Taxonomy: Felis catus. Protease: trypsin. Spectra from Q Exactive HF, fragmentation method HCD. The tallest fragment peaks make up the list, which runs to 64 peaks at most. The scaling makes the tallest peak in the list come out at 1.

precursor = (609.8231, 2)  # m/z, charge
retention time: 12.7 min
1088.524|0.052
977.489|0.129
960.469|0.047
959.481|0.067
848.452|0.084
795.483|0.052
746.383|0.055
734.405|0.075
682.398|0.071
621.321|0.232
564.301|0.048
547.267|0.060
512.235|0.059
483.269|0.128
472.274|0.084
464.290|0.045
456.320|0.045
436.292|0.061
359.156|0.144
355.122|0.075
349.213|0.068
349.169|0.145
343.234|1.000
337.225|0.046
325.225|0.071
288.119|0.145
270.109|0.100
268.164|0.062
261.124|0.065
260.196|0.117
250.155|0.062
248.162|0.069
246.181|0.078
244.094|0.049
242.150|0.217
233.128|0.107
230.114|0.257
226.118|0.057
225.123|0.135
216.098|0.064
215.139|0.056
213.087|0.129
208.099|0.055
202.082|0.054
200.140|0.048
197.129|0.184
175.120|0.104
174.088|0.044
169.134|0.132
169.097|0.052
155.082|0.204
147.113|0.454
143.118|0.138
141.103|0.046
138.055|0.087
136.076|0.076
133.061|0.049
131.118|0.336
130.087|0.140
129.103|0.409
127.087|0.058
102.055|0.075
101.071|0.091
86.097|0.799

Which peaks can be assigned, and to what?
147.113: y1
248.162: y2
349.213: y3
564.301: y5
621.321: y6
734.405: y7
848.452: y8
977.489: y9
242.150: b2
129.103: y1-18
130.087: y1-17
547.267: y5-17
959.481: y9-18
960.469: y9-17
1088.524: y10-17
225.123: b2-17
86.097: immonium L/I
101.071: immonium Q
102.055: immonium E

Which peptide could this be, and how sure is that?
1. LQENLGSQTTK (high)

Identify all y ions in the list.
y1, y2, y3, y5, y6, y7, y8 and y9.

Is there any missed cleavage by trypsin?
Zero missed sites.

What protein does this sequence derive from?
FAM234A/B beta-propeller domain-containing protein (FAM234A, A0ABI7WJ07), residues 21 to 31.

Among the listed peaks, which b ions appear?
b2.